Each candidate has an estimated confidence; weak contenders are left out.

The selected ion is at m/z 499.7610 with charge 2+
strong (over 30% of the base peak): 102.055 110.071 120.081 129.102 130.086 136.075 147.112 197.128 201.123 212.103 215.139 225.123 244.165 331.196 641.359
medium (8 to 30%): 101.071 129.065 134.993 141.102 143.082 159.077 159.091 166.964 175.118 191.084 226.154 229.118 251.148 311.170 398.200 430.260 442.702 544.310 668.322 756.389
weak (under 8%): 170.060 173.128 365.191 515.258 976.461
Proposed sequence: ELDPNVSPK
How sure: 0.99
Molecular formula: C43H71N11O16 | Calculated monoisotopic mass: 997.5080 Da | Mass error: -0.6 ppm | Matched intensity: 61% | Bond coverage: 7 of 8 | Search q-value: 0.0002 | Protein: HD domain-containing protein (HMPREF9195_01447, A0AA87TES1) | Position in protein: 641-649 | Neutral mass: 997.507 Da | Stretches of unproven order: E1-L2
Peak labels:
a1 102.055
y1-H2O 129.102
y1-NH3 130.086
y1 147.112
int LD-CO 201.123
int PN 212.103
a2 215.139
b2-H2O 225.123
y2-H2O 226.154
int LD 229.118
y2 244.165
int PNV 311.170
y3 331.196
int PNVS 398.200
y4 430.260
y5 544.310
y6 641.359
b6 668.322
y7 756.389

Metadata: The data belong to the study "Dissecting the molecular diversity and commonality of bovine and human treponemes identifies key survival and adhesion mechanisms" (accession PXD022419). Digestion was done with trypsin. Data acquired on Q Exactive.